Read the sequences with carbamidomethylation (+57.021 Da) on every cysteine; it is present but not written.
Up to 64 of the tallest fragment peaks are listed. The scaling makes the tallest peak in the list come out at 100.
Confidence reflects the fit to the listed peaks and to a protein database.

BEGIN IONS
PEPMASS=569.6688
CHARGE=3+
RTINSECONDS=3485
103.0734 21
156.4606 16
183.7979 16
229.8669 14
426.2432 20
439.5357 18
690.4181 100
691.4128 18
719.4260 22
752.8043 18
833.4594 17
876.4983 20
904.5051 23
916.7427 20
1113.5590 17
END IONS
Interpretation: (+42.01)-LRNPPVNAISTTLLR
Conf.: speculative, 35%
Matched peaks: {"b3": 426.24, "y6": 690.42, "b6": 719.43, "b7": 833.46, "b8": 904.51}

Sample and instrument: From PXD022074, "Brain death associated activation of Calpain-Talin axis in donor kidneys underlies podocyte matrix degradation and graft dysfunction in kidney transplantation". Organism of origin: Homo sapiens. Recorded for this sample: run type: fraction series; material: kidney cortex biopsy, pooled; fraction: gel slice 09. The digest was prepared with trypsin. Data were collected on Q Exactive HF.